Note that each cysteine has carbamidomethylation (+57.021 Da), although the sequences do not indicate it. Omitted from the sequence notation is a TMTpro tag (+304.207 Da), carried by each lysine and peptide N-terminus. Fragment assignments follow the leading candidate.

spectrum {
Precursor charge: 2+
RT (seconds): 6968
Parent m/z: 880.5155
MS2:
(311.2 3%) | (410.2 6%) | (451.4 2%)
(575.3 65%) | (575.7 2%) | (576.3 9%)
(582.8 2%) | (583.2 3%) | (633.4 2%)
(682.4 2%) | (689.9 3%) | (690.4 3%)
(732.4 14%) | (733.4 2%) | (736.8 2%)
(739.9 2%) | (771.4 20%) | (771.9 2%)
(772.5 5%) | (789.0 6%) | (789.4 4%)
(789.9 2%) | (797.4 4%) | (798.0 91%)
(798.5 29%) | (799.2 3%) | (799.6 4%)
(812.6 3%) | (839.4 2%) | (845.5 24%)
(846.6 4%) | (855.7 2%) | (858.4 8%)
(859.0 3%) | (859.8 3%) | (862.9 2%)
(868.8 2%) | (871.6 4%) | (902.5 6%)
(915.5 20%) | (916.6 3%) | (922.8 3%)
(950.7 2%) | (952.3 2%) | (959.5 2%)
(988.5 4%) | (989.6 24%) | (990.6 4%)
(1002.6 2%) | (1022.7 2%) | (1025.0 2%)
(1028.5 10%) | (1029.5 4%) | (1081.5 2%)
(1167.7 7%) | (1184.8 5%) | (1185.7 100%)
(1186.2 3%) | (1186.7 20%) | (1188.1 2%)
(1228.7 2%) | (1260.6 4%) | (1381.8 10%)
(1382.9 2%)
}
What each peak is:
y5	575.3
b3	633.4
b4	732.4
b4+i	733.4
y7	771.4
b5	845.5
b5+i	846.6
y8	858.4
precursor-H2O^2	871.6
b6	902.5
y9	915.5
y9+i	916.6
b7	989.6
b7+i	990.6
y10	1028.5
y10+i	1029.5
b9-H2O	1167.7
b9	1185.7
y12	1228.7
b11	1381.8
b11+i	1382.9
Interpretation: QVTVLGSPVPVNVF
Est. probability: 0.99
Modifications: only the fixed ones; Calculated monoisotopic mass: 1759.0205 Da; Explained intensity: 56%; Backbone bonds with an ion: 8 of 13; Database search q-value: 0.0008; Peptide ends: one end was not made by the enzyme

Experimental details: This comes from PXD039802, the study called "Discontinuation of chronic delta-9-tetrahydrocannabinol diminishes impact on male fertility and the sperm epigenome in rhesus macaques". Organism(s): Macaca mulatta. The sample: run type: fraction series; material: seminal fluid; mixed conditions: pre-THC, moderate THC, heavy THC and post-discontinuation samples plus pooled reference. Enzymatic digestion was performed using trypsin. Instrument for these spectra: Orbitrap Fusion. Expect fragment mass errors of up to 0.5 m/z.